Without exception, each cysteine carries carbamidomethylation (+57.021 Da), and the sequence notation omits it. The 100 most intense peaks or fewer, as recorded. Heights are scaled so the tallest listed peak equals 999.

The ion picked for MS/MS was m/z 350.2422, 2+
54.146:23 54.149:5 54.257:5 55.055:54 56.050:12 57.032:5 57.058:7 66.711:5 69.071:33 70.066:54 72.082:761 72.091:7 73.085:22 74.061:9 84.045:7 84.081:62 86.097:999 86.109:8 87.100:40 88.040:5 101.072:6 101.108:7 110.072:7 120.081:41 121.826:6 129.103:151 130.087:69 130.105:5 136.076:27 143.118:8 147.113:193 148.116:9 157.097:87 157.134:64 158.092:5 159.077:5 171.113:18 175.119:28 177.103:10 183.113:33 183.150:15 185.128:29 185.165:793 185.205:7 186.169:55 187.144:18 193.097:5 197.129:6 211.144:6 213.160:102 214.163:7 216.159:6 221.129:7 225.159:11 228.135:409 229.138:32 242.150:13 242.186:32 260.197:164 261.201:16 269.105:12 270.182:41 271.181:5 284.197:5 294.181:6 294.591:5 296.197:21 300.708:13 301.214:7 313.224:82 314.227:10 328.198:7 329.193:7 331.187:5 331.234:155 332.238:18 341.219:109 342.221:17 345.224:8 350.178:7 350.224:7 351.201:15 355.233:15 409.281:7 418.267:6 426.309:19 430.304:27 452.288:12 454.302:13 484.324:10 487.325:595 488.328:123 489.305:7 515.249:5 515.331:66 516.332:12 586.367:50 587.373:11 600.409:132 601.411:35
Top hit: VIGVALK, 99%
Theoretical neutral mass: 698.4691 Da; Error: +1.1 ppm; Explained intensity: 87%; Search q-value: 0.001; Precursor neutral mass: 698.470 Da
Labelled peaks: 72.082: immonium V, 73.085: immonium V 13C, 84.081: immonium K-NH3, 86.097: immonium L/I, 87.100: immonium L/I 13C, 101.108: immonium K, 129.103: y1-H2O, 130.087: y1-NH3, 130.105: y1-H2O 13C, 143.118: internal IG-CO, 147.113: y1, 148.116: y1 13C, 157.097: internal GV, 157.134: internal AL-CO, 171.113: internal IG, 185.128: internal AL, 185.165: a2, 186.169: a2 13C, 213.160: b2, 214.163: b2 13C, 228.135: internal GVA, 229.138: internal GVA 13C, 242.186: a3, 260.197: y2, 261.201: y2 13C, 270.182: b3, 284.197: internal VAL, 300.708: y6^2, 313.224: y3-H2O, 314.227: y3-H2O 13C, 331.234: y3, 332.238: y3 13C, 341.219: internal IGVA, 342.221: internal IGVA 13C, 430.304: y4, 487.325: y5, 488.328: y5 13C, 600.409: y6, 601.411: y6 13C

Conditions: Species of origin: Segatella baroniae B14. Prevotella bryantii B14 was grown anaerobically with or without monensin (ethanol vehicle control) and sampled over 72 h for label-free proteomics. The design compares monensin-treated and control cultures across time points, with triplicate cultures. Protein extraction, SDS-PAGE, in-gel tryptic digest, STAGE tips; nano-LC (C18, 110 min gradient) on Q Exactive HF-X, label-free quantification with MaxQuant. Experimental condition: strain: B14; material: cells; medium: M2-B. The protease used was trypsin. Precursor fragmentation: HCD.